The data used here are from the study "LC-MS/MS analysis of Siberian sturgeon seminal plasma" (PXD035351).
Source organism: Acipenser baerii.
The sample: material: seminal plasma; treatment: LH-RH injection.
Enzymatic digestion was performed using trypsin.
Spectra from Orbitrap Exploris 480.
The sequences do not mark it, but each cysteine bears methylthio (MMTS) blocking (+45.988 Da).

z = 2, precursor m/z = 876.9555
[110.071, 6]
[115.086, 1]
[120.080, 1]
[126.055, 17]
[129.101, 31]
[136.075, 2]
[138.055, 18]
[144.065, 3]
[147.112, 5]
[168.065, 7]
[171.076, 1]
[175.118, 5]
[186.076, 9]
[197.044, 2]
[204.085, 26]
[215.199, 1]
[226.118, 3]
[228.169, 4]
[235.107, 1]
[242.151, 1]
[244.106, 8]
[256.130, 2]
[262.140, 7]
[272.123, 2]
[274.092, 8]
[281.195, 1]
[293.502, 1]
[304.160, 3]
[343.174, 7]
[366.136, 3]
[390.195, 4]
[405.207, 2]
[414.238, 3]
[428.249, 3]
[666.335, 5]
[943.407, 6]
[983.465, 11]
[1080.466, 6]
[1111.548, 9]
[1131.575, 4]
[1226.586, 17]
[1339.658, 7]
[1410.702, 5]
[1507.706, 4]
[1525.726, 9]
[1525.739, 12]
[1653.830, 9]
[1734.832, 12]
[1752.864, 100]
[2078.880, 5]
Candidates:
* VKDAIDKSTEYLQDK (99%)
Mods: none
Chemical formula: C76H125N19O28
Theoretical neutral mass: 1751.8941 Da
Precursor error: +1.3 ppm
From protein: Complement C4-like (C4, A0AAD8FQF5)
Protein positions: 172-186
Neutral mass: 1751.896 Da
Order taken from the database: S8-E10, Y11-L12
Ions assigned:
129.101,y1-H2O
1226.586,y10
1525.739,y13
983.465,y8
1653.830,y14
1111.548,y9
1339.658,y11
262.140,y2
666.335,y5
147.112,y1
1410.702,y12
228.169,b2
390.195,y3
1507.706,y13-H2O
428.249,int KDAI
414.238,b4
136.075,immonium Y